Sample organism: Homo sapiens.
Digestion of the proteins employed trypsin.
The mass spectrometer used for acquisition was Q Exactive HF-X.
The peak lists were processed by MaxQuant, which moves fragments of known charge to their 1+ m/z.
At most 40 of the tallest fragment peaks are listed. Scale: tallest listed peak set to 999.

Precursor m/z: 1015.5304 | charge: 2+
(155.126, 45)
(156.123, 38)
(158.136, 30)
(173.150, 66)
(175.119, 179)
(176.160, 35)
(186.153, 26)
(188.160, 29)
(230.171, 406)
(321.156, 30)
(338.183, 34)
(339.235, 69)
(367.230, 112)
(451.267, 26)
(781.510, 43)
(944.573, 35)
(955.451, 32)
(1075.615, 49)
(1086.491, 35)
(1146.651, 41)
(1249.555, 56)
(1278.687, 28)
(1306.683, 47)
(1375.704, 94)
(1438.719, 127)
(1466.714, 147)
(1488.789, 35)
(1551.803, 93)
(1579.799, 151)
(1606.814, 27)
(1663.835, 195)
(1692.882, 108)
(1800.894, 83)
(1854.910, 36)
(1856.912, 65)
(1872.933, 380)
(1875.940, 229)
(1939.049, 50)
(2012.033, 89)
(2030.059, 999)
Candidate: (+229.16)-HGK(+229.16)YMAC(+57.02)C(+57.02)LLYR 99%
Cleavages seen: 11 of 11 | Order not fixed by the main ion series: none
What each peak is: 175.119 (y1); 230.171 (cleaved tag); 321.156 (y2-NH3); 338.183 (y2); 339.235 (a1); 367.230 (b1); 451.267 (y3); 781.510 (b3); 944.573 (b4); 955.451 (y7); 1075.615 (b5); 1086.491 (y8); 1146.651 (b6); 1249.555 (y9); 1278.687 (a7); 1306.683 (b7); 1438.719 (a8); 1466.714 (b8); 1551.803 (a9); 1579.799 (b9); 1606.814 (y10); 1663.835 (y11); 1692.882 (b10); 2030.059 (p)